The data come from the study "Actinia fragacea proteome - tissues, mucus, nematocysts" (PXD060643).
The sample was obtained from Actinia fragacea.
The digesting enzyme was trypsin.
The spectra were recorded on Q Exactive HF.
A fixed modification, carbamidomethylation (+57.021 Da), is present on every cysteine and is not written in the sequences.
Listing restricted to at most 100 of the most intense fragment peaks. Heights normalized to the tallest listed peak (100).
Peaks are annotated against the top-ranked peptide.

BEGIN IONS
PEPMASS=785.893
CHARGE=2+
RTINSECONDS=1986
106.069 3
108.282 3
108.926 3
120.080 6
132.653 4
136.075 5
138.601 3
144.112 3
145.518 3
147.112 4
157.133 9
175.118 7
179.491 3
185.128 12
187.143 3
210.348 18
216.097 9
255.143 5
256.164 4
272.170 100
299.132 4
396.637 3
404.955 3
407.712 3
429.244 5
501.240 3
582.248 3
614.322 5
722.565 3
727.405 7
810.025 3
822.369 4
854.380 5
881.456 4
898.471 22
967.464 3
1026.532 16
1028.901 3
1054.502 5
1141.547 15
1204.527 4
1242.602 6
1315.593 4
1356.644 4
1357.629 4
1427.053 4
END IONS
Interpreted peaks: y1 at 175.118, a2 at 187.143, int(TN) at 216.097, y2-NH3 at 255.143, y2 at 272.170, y4 at 501.240, y5 at 614.322, y6 at 727.405, y8 at 898.471, y10 at 1026.532, y11 at 1141.547, y12 at 1242.602, y13 at 1356.644
Best candidate: ITNTDGAGNLINDPR
ID confidence: 99%
Monoisotopic mass: 1569.7747 Da
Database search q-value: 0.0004
Protein match: Uncharacterized protein LOC116303760 (LOC116303760, A0A6P8IQ69)
Residues: 264-278
Measured neutral mass: 1569.771 Da
Order not fixed by the main ion series: I1-T2, G6-A7, G8-N9, N12-D13